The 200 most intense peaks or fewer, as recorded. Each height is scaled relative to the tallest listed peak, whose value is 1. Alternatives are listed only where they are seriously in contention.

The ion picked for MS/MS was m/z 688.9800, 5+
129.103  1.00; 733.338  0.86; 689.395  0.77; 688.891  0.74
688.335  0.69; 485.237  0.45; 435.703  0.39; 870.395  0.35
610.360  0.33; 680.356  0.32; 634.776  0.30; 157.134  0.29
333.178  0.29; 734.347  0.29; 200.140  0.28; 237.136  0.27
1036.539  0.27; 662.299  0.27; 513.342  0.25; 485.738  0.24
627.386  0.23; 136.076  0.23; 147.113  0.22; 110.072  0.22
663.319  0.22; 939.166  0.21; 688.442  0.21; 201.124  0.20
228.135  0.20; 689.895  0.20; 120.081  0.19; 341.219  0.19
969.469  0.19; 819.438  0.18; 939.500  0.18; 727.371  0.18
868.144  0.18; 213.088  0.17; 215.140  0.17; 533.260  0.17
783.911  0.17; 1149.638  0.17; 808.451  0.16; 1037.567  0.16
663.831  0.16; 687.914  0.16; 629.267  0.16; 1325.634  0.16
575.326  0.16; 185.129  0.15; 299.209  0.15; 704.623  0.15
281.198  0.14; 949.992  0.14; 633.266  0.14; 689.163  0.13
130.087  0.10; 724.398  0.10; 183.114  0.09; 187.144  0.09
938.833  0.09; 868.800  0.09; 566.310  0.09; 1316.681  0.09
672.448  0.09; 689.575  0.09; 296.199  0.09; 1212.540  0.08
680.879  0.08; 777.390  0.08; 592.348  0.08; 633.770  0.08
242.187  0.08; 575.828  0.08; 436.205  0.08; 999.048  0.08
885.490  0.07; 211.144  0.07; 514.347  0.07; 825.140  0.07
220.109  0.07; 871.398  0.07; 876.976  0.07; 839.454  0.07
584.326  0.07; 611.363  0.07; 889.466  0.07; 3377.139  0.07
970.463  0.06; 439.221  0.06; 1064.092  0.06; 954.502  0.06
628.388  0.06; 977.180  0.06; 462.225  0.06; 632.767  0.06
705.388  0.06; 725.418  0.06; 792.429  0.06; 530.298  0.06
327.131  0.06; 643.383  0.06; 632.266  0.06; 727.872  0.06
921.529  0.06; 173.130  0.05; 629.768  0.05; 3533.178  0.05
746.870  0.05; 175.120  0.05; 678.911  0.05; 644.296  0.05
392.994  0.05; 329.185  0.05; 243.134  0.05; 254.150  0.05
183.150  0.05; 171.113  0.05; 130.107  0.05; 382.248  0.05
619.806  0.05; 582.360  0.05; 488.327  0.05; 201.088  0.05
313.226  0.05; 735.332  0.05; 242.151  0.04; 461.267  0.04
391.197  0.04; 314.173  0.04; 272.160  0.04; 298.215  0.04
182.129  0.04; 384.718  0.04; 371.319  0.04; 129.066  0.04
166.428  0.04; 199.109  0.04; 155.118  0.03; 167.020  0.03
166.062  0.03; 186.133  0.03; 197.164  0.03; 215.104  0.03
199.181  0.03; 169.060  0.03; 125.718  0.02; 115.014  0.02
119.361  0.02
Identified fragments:
110.072	imm. H
120.081	imm. F
129.103	y1-H2O
130.087	y1-NH3
130.107	y1-H2O iso1
136.076	imm. Y
147.113	y1
157.134	int. LA-CO
171.113	int. AV
173.130	int. VT-CO
182.129	b2-H2O
183.114	b2-NH3
185.129	int. LA
186.133	int. LA iso1
187.144	int. TL-CO
200.140	b2
201.088	int. AE
201.124	int. VT
213.088	int. PD
215.104	int. DV
215.140	int. TL
228.135	int. LN
237.136	int. VH
242.151	int. LQ
242.187	int. IK
254.150	int. AVT-H2O
272.160	int. AVT
281.198	b3-H2O
298.215	int. LAL
299.209	b3
313.226	int. ALK
327.131	int. NPD
329.185	int. TLN
333.178	y3
382.248	b4-H2O
435.703	y8++
436.205	y8++ iso1
462.225	y4
485.237	y9++
485.738	y9++ iso1
488.327	int. IKVF
513.342	b5
514.347	b5 iso1
533.260	y5
584.326	y16+++
610.360	b6-NH3
611.363	b6-NH3 iso1
627.386	b6
628.388	b6 iso1
644.296	y6-H2O
662.299	y6
663.319	y12++
727.371	y13++
727.872	y13++ iso1
733.338	y7
734.347	y7 iso1
783.911	y14++
819.438	y15++
839.454	b8
868.144	y23+++
870.395	y8
871.398	y8 iso1
938.833	y25+++
939.166	y25+++ iso1
939.500	y25+++ iso2
969.469	y9
999.048	y18++
1212.540	y11
1316.681	b12
1325.634	y12
Call: KAVTLNPDNSYIKVFLALKLQDVHAEAEGEK (confidence 0.90)
Formula: C155H250N40O48
Monoisotopic mass: 3439.8351 Da
Precursor error: +8.3 ppm
Explained intensity: 57%
Backbone bonds with an ion: 21 of 30
Protein: Interferon-induced protein with tetratricopeptide repeats 5 (IFIT5, Q13325)
Position in protein: 206-236
Protein's organism: Homo sapiens
Order not shown by the fragments: K1-A2, T4-L5, P7-D8, N9-I12, V14-F15, Q21-D22, G29-E30

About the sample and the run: The sample analysed here came from Homo sapiens. The proteins underwent trypsin digestion. Fragmentation method: HCD.